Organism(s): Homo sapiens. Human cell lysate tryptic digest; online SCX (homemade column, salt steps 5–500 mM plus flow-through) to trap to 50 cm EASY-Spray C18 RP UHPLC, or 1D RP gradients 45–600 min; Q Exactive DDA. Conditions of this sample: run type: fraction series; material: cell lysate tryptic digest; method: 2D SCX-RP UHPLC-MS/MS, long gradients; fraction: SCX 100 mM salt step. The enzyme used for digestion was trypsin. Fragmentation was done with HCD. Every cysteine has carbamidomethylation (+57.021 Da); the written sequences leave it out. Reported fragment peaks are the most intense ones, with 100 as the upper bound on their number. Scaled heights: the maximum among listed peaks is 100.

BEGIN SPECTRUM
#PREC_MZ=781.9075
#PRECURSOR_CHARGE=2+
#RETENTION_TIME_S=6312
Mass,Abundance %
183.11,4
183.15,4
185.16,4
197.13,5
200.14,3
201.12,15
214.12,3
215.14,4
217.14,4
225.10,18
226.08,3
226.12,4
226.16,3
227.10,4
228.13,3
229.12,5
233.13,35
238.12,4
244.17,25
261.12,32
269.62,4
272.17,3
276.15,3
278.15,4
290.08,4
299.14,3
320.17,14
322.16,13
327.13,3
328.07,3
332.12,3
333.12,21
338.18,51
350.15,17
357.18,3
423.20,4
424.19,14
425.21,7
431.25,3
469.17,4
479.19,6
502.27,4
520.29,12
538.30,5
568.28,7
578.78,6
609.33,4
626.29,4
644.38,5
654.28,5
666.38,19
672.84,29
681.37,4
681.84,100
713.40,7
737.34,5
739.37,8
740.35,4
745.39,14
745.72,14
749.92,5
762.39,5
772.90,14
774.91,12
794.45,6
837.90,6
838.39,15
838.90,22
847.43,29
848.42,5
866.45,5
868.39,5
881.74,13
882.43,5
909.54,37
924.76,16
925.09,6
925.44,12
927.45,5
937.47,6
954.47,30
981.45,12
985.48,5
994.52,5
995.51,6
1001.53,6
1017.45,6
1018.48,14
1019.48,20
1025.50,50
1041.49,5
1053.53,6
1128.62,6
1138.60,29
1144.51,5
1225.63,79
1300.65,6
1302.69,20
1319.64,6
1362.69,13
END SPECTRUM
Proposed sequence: TVHSLACLLTQ[Deamidated]YR (99%)
Calculated monoisotopic mass: 1561.7923 Da
Explained intensity: 40%
Cleavages seen: 8 of 12
Precursor neutral mass: 1561.800 Da
Assigned peaks: 183.11 [b2-H2O], 201.12 [b2], 320.17 [b3-H2O], 338.18 [b3], 425.21 [b4], 520.29 [b5-H2O], 538.30 [b5], 568.28 [y4], 609.33 [b6], 672.84 [y11-H2O++], 681.84 [y11++], 772.90 [parent-H2O++], 794.45 [y6], 954.47 [y7], 1025.50 [y8], 1138.60 [y9], 1225.63 [b11], 1362.69 [y11]